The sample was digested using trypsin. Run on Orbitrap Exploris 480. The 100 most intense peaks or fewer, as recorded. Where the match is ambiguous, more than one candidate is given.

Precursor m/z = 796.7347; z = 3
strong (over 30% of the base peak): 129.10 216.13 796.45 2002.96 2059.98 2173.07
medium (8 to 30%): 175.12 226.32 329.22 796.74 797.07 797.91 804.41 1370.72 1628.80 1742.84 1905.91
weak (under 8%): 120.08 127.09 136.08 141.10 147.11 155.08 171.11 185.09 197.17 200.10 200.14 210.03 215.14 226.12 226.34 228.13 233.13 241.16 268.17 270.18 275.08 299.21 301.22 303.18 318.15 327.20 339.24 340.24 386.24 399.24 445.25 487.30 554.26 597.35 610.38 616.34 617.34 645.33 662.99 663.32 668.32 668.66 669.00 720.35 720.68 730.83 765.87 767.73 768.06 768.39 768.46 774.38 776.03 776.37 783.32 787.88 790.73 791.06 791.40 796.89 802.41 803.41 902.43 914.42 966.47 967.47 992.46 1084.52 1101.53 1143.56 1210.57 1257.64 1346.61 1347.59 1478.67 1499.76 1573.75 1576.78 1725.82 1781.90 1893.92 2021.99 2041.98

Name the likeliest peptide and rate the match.
SKLGPYNEELRAQQEAEAAQR
P(correct): 0.99

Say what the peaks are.
GP-CO internal at 127.09, immonium Y at 136.08, GP internal at 155.08, LG internal at 171.11, y1 at 175.12, AQ internal at 200.10, b2 at 216.13, LGP internal at 268.17, KLG internal at 299.21, a3 at 301.22, y2 at 303.18, GPY internal at 318.15, b3 at 329.22, b4 at 386.24, ELR internal at 399.24, y4 at 445.25, y6 at 645.33, y20(3+) at 767.73, y20(3+)+i at 768.06, y20(3+)+2i at 768.39, y7 at 774.38, precursor-H2O(3+) at 790.73, precursor-NH3(3+) at 791.06, precursor-NH3(3+)+i at 791.40, precursor(3+) at 796.74, precursor(3+)+i at 797.07, y8 at 902.43, y10 at 1101.53, y11 at 1257.64, y12 at 1370.72, y13 at 1499.76, y14 at 1628.80, y15 at 1742.84, y16 at 1905.91, y17 at 2002.96, y18-H2O at 2041.98, y18 at 2059.98, y19 at 2173.07